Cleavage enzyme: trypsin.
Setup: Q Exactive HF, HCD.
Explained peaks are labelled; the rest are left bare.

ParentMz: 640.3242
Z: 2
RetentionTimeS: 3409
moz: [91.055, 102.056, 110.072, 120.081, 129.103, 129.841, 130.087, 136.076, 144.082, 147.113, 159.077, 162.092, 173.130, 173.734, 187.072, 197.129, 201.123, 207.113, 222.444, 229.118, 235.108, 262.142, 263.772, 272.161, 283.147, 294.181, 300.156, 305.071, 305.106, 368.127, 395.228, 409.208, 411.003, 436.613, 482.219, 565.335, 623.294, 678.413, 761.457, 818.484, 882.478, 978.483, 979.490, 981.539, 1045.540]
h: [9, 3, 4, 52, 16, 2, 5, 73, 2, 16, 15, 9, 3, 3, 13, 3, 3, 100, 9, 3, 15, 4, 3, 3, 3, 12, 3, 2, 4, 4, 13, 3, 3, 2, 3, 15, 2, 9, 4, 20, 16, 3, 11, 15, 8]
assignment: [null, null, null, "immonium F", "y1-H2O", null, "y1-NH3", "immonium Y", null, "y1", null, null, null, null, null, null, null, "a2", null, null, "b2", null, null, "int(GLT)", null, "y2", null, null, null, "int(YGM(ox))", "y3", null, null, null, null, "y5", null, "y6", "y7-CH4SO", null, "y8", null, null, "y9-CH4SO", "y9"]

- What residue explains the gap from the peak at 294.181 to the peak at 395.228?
  The gap comes to 101.047. The residue that fits is threonine (T), residue mass 101.048.

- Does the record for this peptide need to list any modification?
  Yes, report oxidation on M5.

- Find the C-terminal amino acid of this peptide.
  The residue is lysine (K).

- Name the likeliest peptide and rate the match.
  1) SFYGM(ox)LGLTFK (near certain)